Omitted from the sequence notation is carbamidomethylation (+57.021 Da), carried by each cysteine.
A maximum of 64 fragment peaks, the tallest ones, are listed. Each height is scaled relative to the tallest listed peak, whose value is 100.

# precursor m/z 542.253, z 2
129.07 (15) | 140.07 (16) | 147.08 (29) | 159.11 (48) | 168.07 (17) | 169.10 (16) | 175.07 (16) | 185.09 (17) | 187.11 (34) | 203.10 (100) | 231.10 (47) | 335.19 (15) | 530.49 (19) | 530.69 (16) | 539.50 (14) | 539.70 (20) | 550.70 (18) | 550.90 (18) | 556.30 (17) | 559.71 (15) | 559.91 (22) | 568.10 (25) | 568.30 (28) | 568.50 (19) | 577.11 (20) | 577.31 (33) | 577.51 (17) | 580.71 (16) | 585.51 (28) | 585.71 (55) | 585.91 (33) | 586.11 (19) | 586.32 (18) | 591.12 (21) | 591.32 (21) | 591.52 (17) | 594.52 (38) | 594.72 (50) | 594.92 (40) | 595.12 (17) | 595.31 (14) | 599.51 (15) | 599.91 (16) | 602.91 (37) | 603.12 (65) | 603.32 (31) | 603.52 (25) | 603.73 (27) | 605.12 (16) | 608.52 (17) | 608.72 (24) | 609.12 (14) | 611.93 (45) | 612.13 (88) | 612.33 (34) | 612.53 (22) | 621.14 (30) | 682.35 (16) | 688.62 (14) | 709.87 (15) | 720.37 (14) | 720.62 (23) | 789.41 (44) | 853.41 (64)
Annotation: y3 +TSK at 335.19; y5 +LM(+15.99) at 595.31; y6 +S at 682.35; y8 +GN at 853.41; b2 +TE at 231.10; y8-CH4SO at 789.41; a2 at 203.10
Peptide call: TEGNSLM(+15.99)TSK - high, 90%
Chemical formula: C42H74N12O19S
Explained intensity: 17%
Bond coverage: 4 of 9
Source protein: TPR repeat-containing protein (A0A0F7SEX5)
Residues: 114-123
Species: Phaffia rhodozyma
Observed mass: 1082.491 Da

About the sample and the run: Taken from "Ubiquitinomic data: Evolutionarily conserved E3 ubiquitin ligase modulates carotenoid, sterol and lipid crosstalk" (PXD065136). Sample: Phaffia rhodozyma. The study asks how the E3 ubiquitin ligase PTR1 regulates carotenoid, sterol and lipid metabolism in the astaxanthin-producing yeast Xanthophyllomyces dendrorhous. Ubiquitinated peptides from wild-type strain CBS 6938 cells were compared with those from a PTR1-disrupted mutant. Conditions of this sample: strain: CBS 6938; material: cells; time: 12 h culture; extract: K-ε-GG ubiquitin remnant peptide enrichment. The proteins had been digested by trypsin. Mass spectrometer Q Exactive HF-X, fragmentation HCD.